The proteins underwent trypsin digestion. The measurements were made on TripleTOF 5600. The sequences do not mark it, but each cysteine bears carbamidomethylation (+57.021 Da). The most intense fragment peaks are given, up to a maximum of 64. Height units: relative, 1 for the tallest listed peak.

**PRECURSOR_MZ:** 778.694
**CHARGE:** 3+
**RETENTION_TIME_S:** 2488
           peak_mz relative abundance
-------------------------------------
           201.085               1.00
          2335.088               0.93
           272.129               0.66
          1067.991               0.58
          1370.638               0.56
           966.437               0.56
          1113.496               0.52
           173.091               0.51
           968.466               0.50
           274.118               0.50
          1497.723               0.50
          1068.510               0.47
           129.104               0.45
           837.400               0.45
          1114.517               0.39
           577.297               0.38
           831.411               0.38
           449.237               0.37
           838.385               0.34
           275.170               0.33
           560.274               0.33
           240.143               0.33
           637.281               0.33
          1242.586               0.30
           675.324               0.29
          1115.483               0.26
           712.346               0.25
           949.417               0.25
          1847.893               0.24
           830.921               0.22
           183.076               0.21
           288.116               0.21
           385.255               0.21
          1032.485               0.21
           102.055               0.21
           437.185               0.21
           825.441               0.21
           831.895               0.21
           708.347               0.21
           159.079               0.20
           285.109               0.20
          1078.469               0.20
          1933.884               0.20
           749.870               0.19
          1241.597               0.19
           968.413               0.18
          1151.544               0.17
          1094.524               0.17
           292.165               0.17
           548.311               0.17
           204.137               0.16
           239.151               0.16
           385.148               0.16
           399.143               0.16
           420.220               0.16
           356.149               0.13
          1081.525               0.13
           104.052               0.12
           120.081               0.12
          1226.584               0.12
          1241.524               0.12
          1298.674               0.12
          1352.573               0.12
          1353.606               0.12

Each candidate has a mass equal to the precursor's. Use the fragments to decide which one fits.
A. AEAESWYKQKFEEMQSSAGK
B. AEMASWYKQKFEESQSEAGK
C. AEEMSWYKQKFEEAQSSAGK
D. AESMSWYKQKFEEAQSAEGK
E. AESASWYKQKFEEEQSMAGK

Result: A, AEAESWYKQKFEEMQSSAGK. The b and y ions that match come to 12 for A, 4 for B, 5 for C, 3 for D and 4 for E.

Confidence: 0.99
Labelled peaks:
204.137 → y2
275.170 → y3
449.237 → y5
577.297 → y6
708.347 → y7
837.400 → y8
966.437 → y9
1113.496 → y10
1241.597 → y11
830.921 → y14²⁺
1933.884 → y16
201.085 → b2
272.129 → b3
1497.723 → b12
129.104 → y1-H2O
560.274 → y6-NH3
949.417 → y9-NH3
183.076 → b2-H2O
173.091 → a2
437.185 → internal SWY
102.055 → imm E
104.052 → imm M
120.081 → imm F